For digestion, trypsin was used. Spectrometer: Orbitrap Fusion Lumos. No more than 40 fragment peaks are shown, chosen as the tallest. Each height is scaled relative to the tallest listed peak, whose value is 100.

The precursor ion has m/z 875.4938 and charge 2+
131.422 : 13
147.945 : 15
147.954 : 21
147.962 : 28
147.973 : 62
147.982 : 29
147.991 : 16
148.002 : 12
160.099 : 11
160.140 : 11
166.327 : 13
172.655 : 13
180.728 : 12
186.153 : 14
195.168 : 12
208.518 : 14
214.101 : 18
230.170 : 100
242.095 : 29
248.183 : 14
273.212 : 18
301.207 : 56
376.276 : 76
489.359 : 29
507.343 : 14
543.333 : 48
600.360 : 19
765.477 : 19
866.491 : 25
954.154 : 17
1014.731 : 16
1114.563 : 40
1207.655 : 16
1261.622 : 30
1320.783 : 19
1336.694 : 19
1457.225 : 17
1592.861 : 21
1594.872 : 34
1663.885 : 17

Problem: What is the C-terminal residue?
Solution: K (lysine).

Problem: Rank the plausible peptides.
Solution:
1. [TMT6plex]-AIEGQQEEFLK[TMT6plex] (secure)

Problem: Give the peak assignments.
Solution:
- 230.170: tag ion
- 273.212: a1
- 301.207: b1
- 376.276: y1
- 489.359: y2
- 543.333: b3
- 600.360: b4
- 765.477: y4
- 866.491: precursor-18(2+)
- 1114.563: b8
- 1207.655: y8
- 1261.622: b9
- 1336.694: y9

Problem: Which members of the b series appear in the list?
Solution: b1, b3, b4, b8 and b9.

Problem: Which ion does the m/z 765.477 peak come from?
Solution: You are looking at y4 at m/z 765.477, which corresponds to the last 4 residues (EFLK), charge 1+.